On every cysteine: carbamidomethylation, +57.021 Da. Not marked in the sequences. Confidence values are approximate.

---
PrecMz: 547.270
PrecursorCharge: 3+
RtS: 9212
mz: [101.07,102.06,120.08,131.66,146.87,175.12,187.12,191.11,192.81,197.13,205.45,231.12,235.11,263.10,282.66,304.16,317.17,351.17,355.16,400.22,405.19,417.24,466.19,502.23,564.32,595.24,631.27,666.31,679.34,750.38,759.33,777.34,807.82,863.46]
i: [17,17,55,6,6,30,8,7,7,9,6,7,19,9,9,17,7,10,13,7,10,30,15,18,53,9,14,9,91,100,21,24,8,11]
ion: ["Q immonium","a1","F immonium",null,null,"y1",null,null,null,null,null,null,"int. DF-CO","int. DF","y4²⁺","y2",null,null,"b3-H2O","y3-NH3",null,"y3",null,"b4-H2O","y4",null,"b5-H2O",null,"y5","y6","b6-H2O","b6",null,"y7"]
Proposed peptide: EKDFEQIADFLER, 99%
PTMs: none | Formula: C73H110N18O25 | Calculated mass: 1638.7890 Da | Backbone bonds with an ion: 7 of 12 | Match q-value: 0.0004 | Protein match: Serine hydroxymethyltransferase (LOC112292574, A9TQS1) | Organism: Physcomitrium patens

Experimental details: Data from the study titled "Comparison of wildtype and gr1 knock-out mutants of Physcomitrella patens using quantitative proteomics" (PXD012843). Organism of origin: Physcomitrium patens. Experimental condition: material: protonema; treatment: low light; mixed genotypes: wild type background (plastid roGFP2 sensor line) and gr1 knockout. The proteins had been digested by trypsin. Fragment spectra were generated by HCD and measured on Q Exactive.